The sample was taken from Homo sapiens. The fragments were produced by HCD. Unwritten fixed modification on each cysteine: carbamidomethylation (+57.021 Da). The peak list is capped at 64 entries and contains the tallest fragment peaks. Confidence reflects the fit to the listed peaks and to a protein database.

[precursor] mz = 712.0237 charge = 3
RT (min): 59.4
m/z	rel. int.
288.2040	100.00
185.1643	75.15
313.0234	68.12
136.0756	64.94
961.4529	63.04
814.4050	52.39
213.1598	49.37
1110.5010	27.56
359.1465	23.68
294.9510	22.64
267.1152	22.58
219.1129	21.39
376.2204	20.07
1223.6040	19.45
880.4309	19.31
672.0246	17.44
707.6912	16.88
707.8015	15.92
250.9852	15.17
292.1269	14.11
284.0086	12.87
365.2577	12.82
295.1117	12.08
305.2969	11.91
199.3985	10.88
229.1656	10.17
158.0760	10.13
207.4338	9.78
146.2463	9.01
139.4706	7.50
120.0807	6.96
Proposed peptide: VLYMYQLLDDYKEGDLR (fairly high)
Modifications: none
Elemental formula: C97H148N22O30S
Calculated mass: 2133.0452 Da
Precursor mass error: +1.9 ppm
Matched intensity: 62%
Precursor neutral mass: 2133.049 Da
Residues whose order the peaks leave open: V1-L2, Y5-L7, D9-D15, L16-R17
What each peak is: 288.2040 [y2+], 1110.5010 [y9+], 1223.6040 [y10+], 814.4050 [y13++], 961.4529 [y15++], 213.1598 [b2+], 376.2204 [b3+], 185.1643 [a2+], 267.1152 [internal YM-CO], 292.1269 [internal YQ], 295.1117 [internal YM], 136.0756 [imm Y]